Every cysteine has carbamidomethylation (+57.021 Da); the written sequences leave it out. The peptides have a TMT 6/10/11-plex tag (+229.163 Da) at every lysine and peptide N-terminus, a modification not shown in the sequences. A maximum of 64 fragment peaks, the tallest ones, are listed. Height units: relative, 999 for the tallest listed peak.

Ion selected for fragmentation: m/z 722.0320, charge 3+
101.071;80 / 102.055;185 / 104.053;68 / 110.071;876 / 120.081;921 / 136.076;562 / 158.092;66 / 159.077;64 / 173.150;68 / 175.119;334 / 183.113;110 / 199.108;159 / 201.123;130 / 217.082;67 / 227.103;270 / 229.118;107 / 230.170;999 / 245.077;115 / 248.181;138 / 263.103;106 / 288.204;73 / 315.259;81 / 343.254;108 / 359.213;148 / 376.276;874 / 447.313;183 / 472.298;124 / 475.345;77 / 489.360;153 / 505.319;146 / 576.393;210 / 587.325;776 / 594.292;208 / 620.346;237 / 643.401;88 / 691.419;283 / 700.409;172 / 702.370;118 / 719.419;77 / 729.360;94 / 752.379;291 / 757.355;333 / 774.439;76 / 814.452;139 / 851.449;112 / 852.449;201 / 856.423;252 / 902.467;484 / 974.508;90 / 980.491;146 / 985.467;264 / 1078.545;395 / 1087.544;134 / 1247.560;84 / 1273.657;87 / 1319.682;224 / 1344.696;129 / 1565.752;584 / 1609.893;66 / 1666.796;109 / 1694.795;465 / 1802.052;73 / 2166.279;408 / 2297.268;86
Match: ELDLSDANPEVTMTMLR (99%)
PTMs: only the fixed ones
Elemental formula: C88[13C]4H155N22[15N]O32S2
Precursor mass error: -0.6 ppm
Backbone bonds with an ion: 11 of 16
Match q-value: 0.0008
Measured neutral mass: 2163.074 Da
Residues whose order the peaks leave open: S5-D6, A7-N8, T12-M15
Assignments: 175.119 y(1), 288.204 y(2), 752.379 y(6), 851.449 y(7), 980.491 y(8), 359.213 b(1), 472.298 b(2), 587.325 b(3), 700.409 b(4), 902.467 b(6), 1087.544 b(8), 158.092 y(1)-NH3, 102.055 immonium E, 104.053 immonium M, 230.170 intact tag

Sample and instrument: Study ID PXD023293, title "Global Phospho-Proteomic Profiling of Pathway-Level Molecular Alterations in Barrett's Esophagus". The sample was obtained from Homo sapiens. Sample conditions: material: esophageal biopsy; multiplexed: Barrett's esophagus, paired adjacent normal and non-Barrett's control biopsies. Proteolysis: trypsin. Recorded on Q Exactive HF-X. Multiply charged fragments may be listed at their singly charged m/z, since the data were charge-deconvoluted.